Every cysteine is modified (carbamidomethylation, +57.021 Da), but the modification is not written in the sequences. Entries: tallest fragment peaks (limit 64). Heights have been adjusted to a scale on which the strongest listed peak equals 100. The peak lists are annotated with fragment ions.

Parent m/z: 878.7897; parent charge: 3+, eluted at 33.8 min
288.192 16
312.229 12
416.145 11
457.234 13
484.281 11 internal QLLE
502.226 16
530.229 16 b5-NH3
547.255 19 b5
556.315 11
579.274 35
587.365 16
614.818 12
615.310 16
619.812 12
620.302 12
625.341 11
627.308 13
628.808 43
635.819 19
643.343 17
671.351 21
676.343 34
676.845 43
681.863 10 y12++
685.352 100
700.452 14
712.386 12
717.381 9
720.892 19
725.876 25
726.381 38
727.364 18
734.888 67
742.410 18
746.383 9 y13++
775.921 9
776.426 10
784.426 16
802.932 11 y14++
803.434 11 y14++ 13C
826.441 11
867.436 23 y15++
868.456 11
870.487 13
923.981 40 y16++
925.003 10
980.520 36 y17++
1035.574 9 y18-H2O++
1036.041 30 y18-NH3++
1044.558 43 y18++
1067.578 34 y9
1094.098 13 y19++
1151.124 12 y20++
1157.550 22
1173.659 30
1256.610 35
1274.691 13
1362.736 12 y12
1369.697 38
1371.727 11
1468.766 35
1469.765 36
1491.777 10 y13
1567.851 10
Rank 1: GFENVQLLEIEGTHPYVYGEVLK
Certainty: high
Modified residues: none
Theoretical neutral mass: 2633.3377 Da
Cleavages seen: 10 of 22
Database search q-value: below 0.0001
Protein match: Peptidase, M20 (Glutamate carboxypeptidase) family (MXAN_6011, Q1CZM7)
Location: 57-79
Taxon: Myxococcus xanthus
Observed mass: 2633.347 Da
Likely interfering peptide: VKEAQSVNEGDVLVVLG (2+), giving y3 288.192, b5 556.315, b6 643.343, b7 742.410, b11 1157.550, b13 1369.697, b14 1468.766, b15 1567.851

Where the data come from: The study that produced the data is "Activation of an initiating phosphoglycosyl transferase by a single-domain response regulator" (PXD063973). Source organism: Myxococcus xanthus DK 1622. Sample details: strain: DK1622 background; material: cells. Protein cleavage by trypsin. Instrument = Orbitrap Exploris 480; fragmentation = HCD.